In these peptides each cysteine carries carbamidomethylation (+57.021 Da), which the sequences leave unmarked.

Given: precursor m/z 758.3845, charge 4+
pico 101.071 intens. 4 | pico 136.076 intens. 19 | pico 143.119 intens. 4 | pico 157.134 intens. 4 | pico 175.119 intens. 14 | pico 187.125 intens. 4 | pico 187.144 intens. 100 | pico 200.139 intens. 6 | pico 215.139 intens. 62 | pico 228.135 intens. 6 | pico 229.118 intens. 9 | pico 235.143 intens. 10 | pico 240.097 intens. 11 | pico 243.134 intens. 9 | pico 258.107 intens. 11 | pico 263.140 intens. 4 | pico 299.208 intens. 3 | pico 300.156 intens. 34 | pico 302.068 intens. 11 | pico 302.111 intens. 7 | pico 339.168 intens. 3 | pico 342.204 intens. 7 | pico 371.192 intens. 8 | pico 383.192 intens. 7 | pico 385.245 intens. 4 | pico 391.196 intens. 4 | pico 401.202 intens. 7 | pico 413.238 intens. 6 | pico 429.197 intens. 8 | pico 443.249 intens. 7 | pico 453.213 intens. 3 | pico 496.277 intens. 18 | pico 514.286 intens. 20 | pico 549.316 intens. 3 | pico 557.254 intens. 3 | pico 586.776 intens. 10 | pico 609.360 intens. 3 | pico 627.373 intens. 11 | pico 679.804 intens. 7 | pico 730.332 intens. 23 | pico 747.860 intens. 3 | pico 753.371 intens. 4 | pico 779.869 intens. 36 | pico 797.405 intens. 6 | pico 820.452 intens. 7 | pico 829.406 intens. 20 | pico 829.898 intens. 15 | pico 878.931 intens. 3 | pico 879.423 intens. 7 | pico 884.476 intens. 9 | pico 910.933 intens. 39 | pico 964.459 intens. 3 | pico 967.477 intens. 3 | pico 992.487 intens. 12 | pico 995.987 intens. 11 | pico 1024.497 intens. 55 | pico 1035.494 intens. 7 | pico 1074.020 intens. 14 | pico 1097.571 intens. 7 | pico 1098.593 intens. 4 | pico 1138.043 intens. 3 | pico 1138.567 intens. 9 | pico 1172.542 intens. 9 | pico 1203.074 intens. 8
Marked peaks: y1 = 175.119, y4 = 549.316, y9 = 1035.494, y10 = 1172.542, y10++ = 586.776, y12++ = 679.804, y13++ = 730.332, y14++ = 779.869, y15++ = 829.406, y16++ = 910.933, y17++ = 967.477, y18++ = 995.987, y19++ = 1024.497, y20++ = 1074.020, b2 = 215.139, b4 = 443.249, b5 = 514.286, b6 = 627.373, b8 = 884.476, b11 = 1097.571, y15-CH4SO++ = 797.405, y16-CH4SO++ = 878.931, b5-H2O = 496.277, b6-H2O = 609.360, a2 = 187.144, internal-QV-CO = 200.139, internal-QV = 228.135, internal-LD = 229.118, internal-YV-CO = 235.143, internal-EQ-H2O = 240.097, internal-IE = 243.134, internal-EQ = 258.107, internal-YV = 263.140, internal-LDA = 300.156, internal-ILD = 342.204, internal-IEQ = 371.192, internal-GGIY = 391.196, internal-ILDA = 413.238, internal-DAIE = 429.197, imm(Q) = 101.071, imm(Y) = 136.076
Peptide: TILDAIEQVGGIYVVTADHGNAEDM(+15.99)VKR, secure, 99%
PTMs: oxidation on M25
Molecular formula: C130H212N36O45S
Monoisotopic mass: 3029.5128 Da
Precursor mass error: -1.3 ppm
Intensity explained: 83%
Bonds covered: 17 of 27
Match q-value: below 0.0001
Observed mass: 3029.509 Da

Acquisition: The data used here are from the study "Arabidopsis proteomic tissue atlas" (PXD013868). Origin (species): Arabidopsis thaliana. Sample details: strain: Columbia-0; genotype: wild type. The digesting enzyme was trypsin. The spectra come from Q Exactive HF, and fragmentation was by HCD.